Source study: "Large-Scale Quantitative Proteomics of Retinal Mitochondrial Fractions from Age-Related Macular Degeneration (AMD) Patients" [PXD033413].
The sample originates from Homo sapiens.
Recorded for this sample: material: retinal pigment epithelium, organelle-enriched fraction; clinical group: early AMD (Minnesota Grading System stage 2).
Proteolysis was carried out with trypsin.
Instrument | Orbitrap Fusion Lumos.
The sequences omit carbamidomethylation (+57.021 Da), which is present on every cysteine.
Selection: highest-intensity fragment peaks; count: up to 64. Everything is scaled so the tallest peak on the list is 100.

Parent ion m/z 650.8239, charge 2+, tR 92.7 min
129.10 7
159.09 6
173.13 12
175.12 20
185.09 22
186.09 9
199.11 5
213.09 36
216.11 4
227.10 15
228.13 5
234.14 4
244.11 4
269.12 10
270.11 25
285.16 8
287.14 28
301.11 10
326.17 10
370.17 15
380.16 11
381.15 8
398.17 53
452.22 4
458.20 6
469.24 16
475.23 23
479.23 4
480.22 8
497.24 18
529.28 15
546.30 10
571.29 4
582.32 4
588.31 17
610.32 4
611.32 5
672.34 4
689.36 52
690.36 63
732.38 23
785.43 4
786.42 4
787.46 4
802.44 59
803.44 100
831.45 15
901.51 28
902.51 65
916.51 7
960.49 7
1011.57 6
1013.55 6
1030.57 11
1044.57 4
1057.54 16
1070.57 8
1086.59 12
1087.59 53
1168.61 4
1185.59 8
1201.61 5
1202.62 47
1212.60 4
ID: GWPEVWAGSVGR, fairly high, 90%
Molecular formula: C60H85N17O16; Theoretical neutral mass: 1299.6360 Da; Precursor mass error: -2.1 ppm; Bonds covered: 6 of 11; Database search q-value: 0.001; Observed mass: 1299.633 Da
Ions assigned:
129.10 7 unassigned
159.09 6 immonium W
173.13 12 unassigned
175.12 20 y1
185.09 22 unassigned
186.09 9 unassigned
199.11 5 unassigned
213.09 36 unassigned
216.11 4 a2
227.10 15 unassigned
228.13 5 unassigned
234.14 4 unassigned
244.11 4 b2
269.12 10 unassigned
270.11 25 unassigned
285.16 8 unassigned
287.14 28 unassigned
301.11 10 unassigned
326.17 10 unassigned
370.17 15 unassigned
380.16 11 unassigned
381.15 8 unassigned
398.17 53 unassigned
452.22 4 unassigned
458.20 6 unassigned
469.24 16 unassigned
475.23 23 unassigned
479.23 4 unassigned
480.22 8 unassigned
497.24 18 unassigned
529.28 15 y10²⁺
546.30 10 y6
571.29 4 unassigned
582.32 4 unassigned
588.31 17 unassigned
610.32 4 unassigned
611.32 5 unassigned
672.34 4 unassigned
689.36 52 unassigned
690.36 63 unassigned
732.38 23 y7
785.43 4 unassigned
786.42 4 unassigned
787.46 4 unassigned
802.44 59 unassigned
803.44 100 unassigned
831.45 15 y8
901.51 28 unassigned
902.51 65 unassigned
916.51 7 unassigned
960.49 7 y9
1011.57 6 unassigned
1013.55 6 unassigned
1030.57 11 unassigned
1044.57 4 unassigned
1057.54 16 y10
1070.57 8 unassigned
1086.59 12 unassigned
1087.59 53 unassigned
1168.61 4 unassigned
1185.59 8 unassigned
1201.61 5 unassigned
1202.62 47 unassigned
1212.60 4 unassigned